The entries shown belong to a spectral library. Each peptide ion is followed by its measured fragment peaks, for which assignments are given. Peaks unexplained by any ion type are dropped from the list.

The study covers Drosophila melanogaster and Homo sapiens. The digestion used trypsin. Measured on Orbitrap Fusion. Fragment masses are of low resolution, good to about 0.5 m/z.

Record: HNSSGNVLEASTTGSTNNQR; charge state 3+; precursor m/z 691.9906
348.7 : 22 (b7(2+))
405.1 : 42 (b8(2+))
469.9 : 29 (b9(2+))
505.3 : 31 (b10(2+))
531.2 : 25 (y4)
597.2 : 26 (b6)
614.3 : 30 (y5-H2O)
632.1 : 29 (y5)
696.2 : 100 (b7)
719.1 : 38 (y6)
776.3 : 84 (y7)
809.3 : 43 (b8)
877.3 : 42 (y8)
938.3 : 25 (b9)
978.3 : 24 (y9)
1065.5 : 23 (y10)
Certainty: 99%